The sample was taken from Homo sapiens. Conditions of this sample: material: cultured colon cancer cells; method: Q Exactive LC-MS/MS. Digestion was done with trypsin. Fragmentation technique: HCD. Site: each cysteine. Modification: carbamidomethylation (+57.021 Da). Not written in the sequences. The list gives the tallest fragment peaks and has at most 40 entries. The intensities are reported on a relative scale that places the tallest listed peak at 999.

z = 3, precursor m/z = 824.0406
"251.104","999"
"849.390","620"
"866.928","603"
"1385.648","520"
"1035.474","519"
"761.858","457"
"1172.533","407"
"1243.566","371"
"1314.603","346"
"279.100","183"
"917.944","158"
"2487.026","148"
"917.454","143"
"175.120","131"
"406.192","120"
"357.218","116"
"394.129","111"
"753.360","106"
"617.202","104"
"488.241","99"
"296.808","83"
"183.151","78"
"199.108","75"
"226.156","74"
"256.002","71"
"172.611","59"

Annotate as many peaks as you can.
y1 +R 175.12, y3 +AC 406.19, y7 849.39, y8 +W 1035.47, y9 +H 1172.53, y10 +A 1243.57, y11 +A 1314.60, y12 +A 1385.65, y13++ +H 761.86, y15++ +PL 866.93, y16++ +T 917.45, b2 +DY 279.10, b3 +D 394.13, a2 251.10, internal TP 199.11

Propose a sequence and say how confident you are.
DYDGWTPLHAAAHWGKEEACR (confidence 99%)

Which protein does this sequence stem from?
Protein phosphatase 1 regulatory subunit 12A (PPP1R12A, O14974), residues 229 to 249.

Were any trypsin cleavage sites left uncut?
1, namely after K16.

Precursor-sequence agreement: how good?
We calculate m/z 824.0380, so the error is +3.2 ppm.

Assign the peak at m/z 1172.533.
The peak at m/z 1172.533 is the ion y9, which here means the last 9 residues (HWGKEEACR), charge 1+.